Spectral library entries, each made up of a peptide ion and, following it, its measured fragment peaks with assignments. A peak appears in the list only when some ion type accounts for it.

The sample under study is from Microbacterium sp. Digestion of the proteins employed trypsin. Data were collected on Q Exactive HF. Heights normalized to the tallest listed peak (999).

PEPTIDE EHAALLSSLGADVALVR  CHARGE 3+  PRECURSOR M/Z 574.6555
129.066 : 125 internal GA, 157.133 : 51 internal AL-CO
158.092 : 60 y1-NH3, 159.077 : 40 internal AD-CO
171.113 : 118 internal LG, 173.128 : 189 internal LS-CO
175.119 : 676 y1, 183.113 : 51 internal LS-H2O
185.128 : 57 internal AL, 187.072 : 48 internal AD
187.108 : 66 internal DV-CO, 201.123 : 216 internal LS
215.103 : 34 internal DV, 244.092 : 127 internal GAD
249.099 : 43 b2-H2O, 257.161 : 57 y2-NH3
267.109 : 145 b2, 274.188 : 67 y2
338.144 : 120 b3, 387.272 : 147 y3
391.173 : 59 b4-H2O, 409.184 : 182 b4
458.309 : 476 y4, 504.255 : 121 b5-H2O
522.267 : 518 b5, 557.377 : 421 y5
635.348 : 306 b6, 672.403 : 370 y6
704.375 : 133 b7-H2O, 743.448 : 242 y7
791.405 : 173 b8-H2O, 800.463 : 999 y8
809.415 : 107 b8, 913.547 : 56 y9
Confidence: 99%

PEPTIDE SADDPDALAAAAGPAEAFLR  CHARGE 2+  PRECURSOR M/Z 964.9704
157.134 : 50 internal AL-CO, 159.077 : 193 b2
175.119 : 230 y1, 185.129 : 68 internal AL
213.087 : 185 internal DP, 284.125 : 362 internal PDA
389.129 : 61 b4, 397.208 : 78 internal PDAL
468.243 : 70 internal PDALA, 506.314 : 75 y4
654.238 : 46 b7-H2O, 672.250 : 189 b7
767.316 : 57 b8-H2O, 785.333 : 81 b8
803.447 : 290 y7, 838.366 : 76 b9-H2O
860.463 : 758 y8, 927.412 : 73 b10
931.505 : 558 y9, 998.439 : 54 b11
1002.537 : 710 y10, 1073.573 : 821 y11
1144.609 : 999 y12, 1257.698 : 374 y13
1328.746 : 52 y14, 1540.803 : 76 y16
Confidence: 99%

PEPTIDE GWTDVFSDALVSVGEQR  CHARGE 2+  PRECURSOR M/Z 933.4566
159.092 : 297 immonium W, 175.120 : 522 y1
216.113 : 196 a2, 217.082 : 164 internal TD
244.107 : 722 b2, 460.179 : 207 b4
489.242 : 293 y4, 675.340 : 999 y6
774.408 : 275 y7, 887.482 : 175 y8
958.535 : 271 y9, 1160.594 : 582 y11
1161.596 : 663 y11 isotope, 1307.668 : 610 y12
Confidence: 99%

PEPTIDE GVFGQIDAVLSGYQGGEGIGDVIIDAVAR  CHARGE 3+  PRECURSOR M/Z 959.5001
244.093 : 53 internal GGE, 246.157 : 202 y2
284.196 : 51 internal AVL, 286.141 : 43 internal DAV
333.156 : 145 internal FGQ, 416.263 : 290 y4
531.289 : 202 y5, 602.331 : 56 b6
644.371 : 363 y6, 757.459 : 435 y7
856.530 : 253 y8, 887.465 : 154 b9
971.542 : 79 y9, 1000.543 : 54 b10
1028.576 : 999 y10, 1141.664 : 69 y11
1198.677 : 249 y12, 1441.775 : 192 y15
Confidence: 99%